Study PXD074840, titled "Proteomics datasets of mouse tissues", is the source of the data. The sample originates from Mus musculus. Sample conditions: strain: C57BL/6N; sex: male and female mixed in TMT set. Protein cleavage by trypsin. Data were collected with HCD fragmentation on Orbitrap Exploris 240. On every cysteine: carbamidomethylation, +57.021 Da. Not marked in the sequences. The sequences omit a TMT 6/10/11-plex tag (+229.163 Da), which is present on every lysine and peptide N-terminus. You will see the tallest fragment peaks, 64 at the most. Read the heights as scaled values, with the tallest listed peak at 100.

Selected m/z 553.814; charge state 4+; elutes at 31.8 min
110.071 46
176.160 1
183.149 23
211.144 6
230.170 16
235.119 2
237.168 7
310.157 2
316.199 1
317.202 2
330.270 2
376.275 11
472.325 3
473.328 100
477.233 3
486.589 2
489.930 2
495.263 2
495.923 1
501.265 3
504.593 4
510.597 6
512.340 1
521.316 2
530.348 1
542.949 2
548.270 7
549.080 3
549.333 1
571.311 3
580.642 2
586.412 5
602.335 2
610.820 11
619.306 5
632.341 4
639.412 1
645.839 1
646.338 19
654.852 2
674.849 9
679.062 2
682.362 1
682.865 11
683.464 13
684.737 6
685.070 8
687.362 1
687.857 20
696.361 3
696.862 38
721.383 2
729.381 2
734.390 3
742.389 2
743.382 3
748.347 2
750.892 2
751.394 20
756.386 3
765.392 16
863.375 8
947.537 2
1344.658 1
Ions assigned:
  376.275 y1
  473.328 y2
  237.168 y2²⁺
  586.412 y3
  683.464 y4
  317.202 b1
  477.233 b2
  548.270 b3
  619.306 b4
  748.347 b5
  863.375 b6
  610.820 b7²⁺
  646.338 b8²⁺
  696.862 b9²⁺
  765.392 b10²⁺
  510.597 b10³⁺
  542.949 b11³⁺
  580.642 b12³⁺
  687.857 b9-H2O²⁺
  756.386 b10-H2O²⁺
  183.149 int(PL-CO)
  211.144 int(PL)
  235.119 int(HP)
  512.340 int(KAT-H2O)
  530.348 int(KAT)
  602.335 int(EDK)
  110.071 H immonium
  230.170 intact tag
Putative IDs: {"SCAAEDKATHPLPK": "very strong"}
Mods: only the fixed ones
Molecular formula: C88[13C]12H165N22[15N]3O28S
Theoretical neutral mass: 2211.2290 Da
Cleavages seen: 13 of 13
From protein: Glycine amidinotransferase, mitochondrial (Gatm, Q9D964)
Residues: 49-62
Organism: Mus musculus
Precursor neutral mass: 2211.227 Da
Cleavage: one end was not made by the enzyme